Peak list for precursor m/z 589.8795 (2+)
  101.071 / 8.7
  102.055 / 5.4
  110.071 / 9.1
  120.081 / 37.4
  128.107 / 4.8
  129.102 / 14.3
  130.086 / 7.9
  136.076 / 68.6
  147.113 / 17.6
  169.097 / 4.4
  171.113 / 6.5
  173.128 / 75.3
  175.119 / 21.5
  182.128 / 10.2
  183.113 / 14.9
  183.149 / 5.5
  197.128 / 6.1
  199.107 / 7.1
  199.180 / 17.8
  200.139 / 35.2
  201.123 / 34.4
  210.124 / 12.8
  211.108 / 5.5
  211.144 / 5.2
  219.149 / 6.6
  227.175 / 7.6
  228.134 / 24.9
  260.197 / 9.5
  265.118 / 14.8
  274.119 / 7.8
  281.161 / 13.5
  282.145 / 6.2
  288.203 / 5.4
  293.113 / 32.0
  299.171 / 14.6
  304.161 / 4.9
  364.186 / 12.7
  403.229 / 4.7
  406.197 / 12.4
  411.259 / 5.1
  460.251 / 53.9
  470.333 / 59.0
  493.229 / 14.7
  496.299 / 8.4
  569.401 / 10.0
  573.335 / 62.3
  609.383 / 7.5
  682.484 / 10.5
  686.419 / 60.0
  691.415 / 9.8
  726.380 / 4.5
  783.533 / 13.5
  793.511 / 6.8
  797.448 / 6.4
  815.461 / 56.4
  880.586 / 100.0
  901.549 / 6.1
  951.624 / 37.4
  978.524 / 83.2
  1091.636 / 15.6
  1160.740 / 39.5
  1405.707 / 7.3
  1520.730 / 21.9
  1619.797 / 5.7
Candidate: QVAPTLVPLLK (99%)
Elemental formula: C56H99N13O14; Monoisotopic mass: 1177.7434 Da; Explained intensity: 32%; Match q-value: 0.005; Precursor neutral mass: 1177.744 Da; Cleavage: one end was not made by the enzyme
Interpreted peaks: [(147.113, "y1 +K"), (260.197, "y2 +L"), (470.333, "y4 +PL"), (569.401, "y5 +V"), (682.484, "y6 +L"), (783.533, "y7 +T"), (880.586, "y8 +P"), (951.624, "y9 +A"), (228.134, "b2 +QV"), (299.171, "b3 +A"), (129.102, "y1-H2O"), (130.086, "y1-NH3"), (210.124, "b2-H2O"), (211.108, "b2-NH3"), (281.161, "b3-H2O"), (282.145, "b3-NH3"), (691.415, "b7-H2O"), (901.549, "b9-H2O"), (101.071, "a1"), (200.139, "a2"), (411.259, "PTLV internal")]

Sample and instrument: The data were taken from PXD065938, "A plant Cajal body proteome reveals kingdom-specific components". The biological source of the sample is Nicotiana benthamiana. Experimental condition: material: leaf nuclear fractions and isolated Cajal bodies; extract: fluorescence-activated sorted nuclei and particles, crosslink reversed; method: label-free, Orbitrap Exploris 480, top20 HCD; pooled peak list. Digest: trypsin. Multiply charged fragments may be listed at their singly charged m/z, since the data were charge-deconvoluted.